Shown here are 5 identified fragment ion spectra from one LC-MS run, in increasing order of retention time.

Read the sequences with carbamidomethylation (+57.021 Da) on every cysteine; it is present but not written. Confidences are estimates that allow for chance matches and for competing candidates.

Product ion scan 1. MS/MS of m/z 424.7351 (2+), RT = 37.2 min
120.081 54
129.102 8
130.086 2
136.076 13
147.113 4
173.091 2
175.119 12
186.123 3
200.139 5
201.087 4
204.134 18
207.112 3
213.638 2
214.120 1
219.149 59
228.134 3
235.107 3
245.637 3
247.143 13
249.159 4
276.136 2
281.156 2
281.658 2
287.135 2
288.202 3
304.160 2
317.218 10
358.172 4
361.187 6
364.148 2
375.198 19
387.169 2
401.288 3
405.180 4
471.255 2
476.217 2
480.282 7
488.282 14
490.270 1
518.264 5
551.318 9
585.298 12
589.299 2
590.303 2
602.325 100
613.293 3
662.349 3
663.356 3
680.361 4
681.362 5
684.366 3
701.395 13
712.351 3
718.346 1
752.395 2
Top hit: FVNIAER (confidence 99%)
Source protein: Lysine-specific demethylase 4A (KDM4A, O75164)
Location: 807-813
Measured neutral mass: 847.456 Da
Fragment ions: y1 175.119, y2 304.160, y3 375.198, y4 488.282, y5 602.325, y6 701.395, b2 247.143, b3 361.187, y2-NH3 287.135, y3-NH3 358.172, y4-NH3 471.255, y5-NH3 585.298, y6-NH3 684.366, a2 219.149, int AE-CO 173.091, int VN-CO 186.123, int NI-CO 200.139, int AE 201.087, int VN 214.120, int NI 228.134, imm F 120.081

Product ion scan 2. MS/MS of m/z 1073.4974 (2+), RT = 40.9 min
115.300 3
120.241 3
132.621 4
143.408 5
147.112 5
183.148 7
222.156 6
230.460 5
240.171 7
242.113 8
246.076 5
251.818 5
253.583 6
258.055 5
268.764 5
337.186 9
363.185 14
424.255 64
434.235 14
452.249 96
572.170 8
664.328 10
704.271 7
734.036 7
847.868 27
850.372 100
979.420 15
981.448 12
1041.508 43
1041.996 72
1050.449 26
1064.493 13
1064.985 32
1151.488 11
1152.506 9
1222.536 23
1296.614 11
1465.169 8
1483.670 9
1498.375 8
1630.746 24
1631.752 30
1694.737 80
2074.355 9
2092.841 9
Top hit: PSGPIPDM[+15.9949]LATAEPSSSETDK (confidence 99%)
Source protein: Zinc finger protein 414 (ZNF414, Q96IQ9)
Location: 5-25
Measured neutral mass: 2144.980 Da
Fragment ions: y1 147.112, y3 363.185, y8 850.372, y9 979.420, y10 1050.449, y11 1151.488, y12 1222.536, y16 1694.737, y16++ 847.868, y19++ 981.448, b3 242.113, b5 452.249, b7 664.328, b13 1296.614, y16-CH4SO 1630.746, b5-H2O 434.235, a5 424.255, prec-H2O++ 1064.493, prec-NH3++ 1064.985, y16-CH4SO M+1 1631.752

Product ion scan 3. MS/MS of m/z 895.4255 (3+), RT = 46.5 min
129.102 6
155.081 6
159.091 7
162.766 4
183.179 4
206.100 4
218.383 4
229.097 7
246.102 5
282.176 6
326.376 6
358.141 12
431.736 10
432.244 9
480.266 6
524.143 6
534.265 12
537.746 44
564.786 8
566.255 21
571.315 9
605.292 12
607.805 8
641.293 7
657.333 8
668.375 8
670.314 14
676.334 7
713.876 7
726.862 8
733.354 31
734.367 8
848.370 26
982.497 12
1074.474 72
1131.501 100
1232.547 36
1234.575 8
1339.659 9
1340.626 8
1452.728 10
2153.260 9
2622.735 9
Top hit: GPTWKEPVSPMELTGPEDGAASSGAGR (confidence 90%)
Source protein: Lysine-specific demethylase 4B (KDM4B, O94953)
Location: 558-584
Measured neutral mass: 2683.255 Da
Fragment ions: y6 534.265, y7 605.292, y8 676.334, y9 733.354, y10 848.370, y12 1074.474, y12++ 537.746, y13 1131.501, y13++ 566.255, y14 1232.547, b2 155.081, b9 982.497, b12 1339.659, b12++ 670.314, b13 1452.728, b13++ 726.862, int PME 358.141, int PVSPME 641.293, imm W 159.091

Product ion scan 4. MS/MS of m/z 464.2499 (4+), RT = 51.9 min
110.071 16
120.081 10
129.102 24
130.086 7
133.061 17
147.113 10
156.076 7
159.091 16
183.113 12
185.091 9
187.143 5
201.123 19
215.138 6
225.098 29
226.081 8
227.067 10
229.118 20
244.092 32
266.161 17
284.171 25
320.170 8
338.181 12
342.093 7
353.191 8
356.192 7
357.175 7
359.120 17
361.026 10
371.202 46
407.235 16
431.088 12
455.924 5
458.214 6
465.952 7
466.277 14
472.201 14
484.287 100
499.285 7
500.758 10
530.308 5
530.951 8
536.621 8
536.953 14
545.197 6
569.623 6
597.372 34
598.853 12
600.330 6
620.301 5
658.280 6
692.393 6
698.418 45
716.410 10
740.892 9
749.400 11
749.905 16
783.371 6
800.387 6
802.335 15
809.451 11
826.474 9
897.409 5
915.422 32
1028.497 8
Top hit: LDQDWKEIQTLLSHK (confidence 99%)
Source protein: Nucleolar protein 14 (NOP14, P78316)
Location: 221-235
Measured neutral mass: 1852.970 Da
Fragment ions: y1 147.113, y2 284.171, y3 371.202, y4 484.287, y5 597.372, y6 698.418, y7 826.474, y10++ 598.853, y12++ 749.400, b2 229.118, b3 357.175, b4 472.201, b5 658.280, b7 915.422, b7++ 458.214, b8 1028.497, y1-H2O 129.102, y1-NH3 130.086, y2-H2O 266.161, y3-H2O 353.191, y4-H2O 466.277, y7-NH3 809.451, y12-NH3++ 740.892, b7-H2O 897.409, b10-H2O++ 620.301, a2 201.123, int TL-CO 187.143, int TL 215.138, int SH 225.098, int DQ 244.092, int LSH-H2O 320.170, int LSH 338.181, int DQD 359.120, int KEIQ 499.285, int DQDW 545.197, imm H 110.071, imm W 159.091, y12++ M+1 749.905

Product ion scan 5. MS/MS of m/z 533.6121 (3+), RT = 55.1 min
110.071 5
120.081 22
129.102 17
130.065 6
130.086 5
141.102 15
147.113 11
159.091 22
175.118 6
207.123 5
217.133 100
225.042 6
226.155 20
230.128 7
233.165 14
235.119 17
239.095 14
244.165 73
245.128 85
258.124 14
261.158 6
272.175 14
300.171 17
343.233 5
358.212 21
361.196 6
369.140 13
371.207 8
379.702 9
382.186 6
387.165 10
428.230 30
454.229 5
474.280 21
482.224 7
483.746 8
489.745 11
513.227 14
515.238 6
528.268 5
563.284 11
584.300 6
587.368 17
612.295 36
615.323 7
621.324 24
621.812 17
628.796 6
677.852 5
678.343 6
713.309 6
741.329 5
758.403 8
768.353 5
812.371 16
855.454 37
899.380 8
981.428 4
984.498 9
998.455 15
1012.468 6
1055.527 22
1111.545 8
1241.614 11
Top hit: PFIWAEPHFMVPK (confidence 99%)
Source protein: Natural cytotoxicity triggering receptor 1 (NCR1, O76036)
Location: 29-41
Measured neutral mass: 1597.814 Da
Fragment ions: y1 147.113, y2 244.165, y3 343.233, y4 474.280, y6 758.403, y6++ 379.702, y7 855.454, y7++ 428.230, y8 984.498, y9 1055.527, y9++ 528.268, y10 1241.614, y11++ 677.852, b2 245.128, b3 358.212, b5 615.323, b8++ 489.745, b9++ 563.284, b10++ 628.796, b11++ 678.343, y1-H2O 129.102, y1-NH3 130.086, y2-H2O 226.155, y8-H2O++ 483.746, y10-H2O++ 612.295, a2 217.133, int PH-CO 207.123, int WA-CO 230.128, int FI-CO 233.165, int PH 235.119, int WA 258.124, int FI 261.158, int IW-CO 272.175, int IW 300.171, int IWA 371.207, int PHF 382.186, int WAE 387.165, int PHFM 513.227, imm H 110.071, imm F 120.081, imm W 159.091

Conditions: The sample is from Homo sapiens. Proteins were cut into peptides with trypsin. Method used for fragmentation: HCD.